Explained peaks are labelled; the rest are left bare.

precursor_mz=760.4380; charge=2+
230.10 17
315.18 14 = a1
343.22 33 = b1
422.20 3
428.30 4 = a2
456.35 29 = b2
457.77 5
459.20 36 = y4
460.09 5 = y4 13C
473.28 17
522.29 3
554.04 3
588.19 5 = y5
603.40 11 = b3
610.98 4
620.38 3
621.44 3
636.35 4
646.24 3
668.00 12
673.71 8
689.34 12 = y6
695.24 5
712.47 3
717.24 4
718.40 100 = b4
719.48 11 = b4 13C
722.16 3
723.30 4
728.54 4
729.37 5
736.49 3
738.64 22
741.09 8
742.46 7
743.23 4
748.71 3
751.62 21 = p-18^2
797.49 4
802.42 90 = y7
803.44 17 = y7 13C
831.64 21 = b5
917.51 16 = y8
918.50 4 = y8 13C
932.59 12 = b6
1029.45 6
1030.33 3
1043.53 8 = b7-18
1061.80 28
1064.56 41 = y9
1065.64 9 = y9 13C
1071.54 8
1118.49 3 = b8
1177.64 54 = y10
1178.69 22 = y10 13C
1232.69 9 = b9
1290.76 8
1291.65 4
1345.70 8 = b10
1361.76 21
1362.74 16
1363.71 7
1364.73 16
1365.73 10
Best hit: (tmt)-IIFDITEGNLR
Posterior probability: 99%
Modifications: a TMT 6/10/11-plex tag on the N-terminus | Formula: C66[13C]4H115N16[15N]O20 | Error: +0.4 ppm | Matched intensity: 67% | Bond coverage: 10 of 10 | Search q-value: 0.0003 | Protein match: Fibulin-1 (FBLN1, P23142) | Protein's organism: Homo sapiens | Neutral mass: 1518.861 Da | Stretches of unproven order: none

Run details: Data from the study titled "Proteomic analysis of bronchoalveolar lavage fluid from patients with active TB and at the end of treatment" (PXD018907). The sample analysed here came from Homo sapiens. Sample conditions: material: bronchoalveolar lavage fluid supernatant; mixed groups: active TB pretreatment and end of treatment in one TMT set; extract: albumin and IgG depleted, C18 StageTip fractionated peptides; fraction: fraction 5. The peptides result from digestion with trypsin. Run on Orbitrap Fusion Lumos, fragmented with CID. MS2 resolution: low (0.5 m/z tolerance).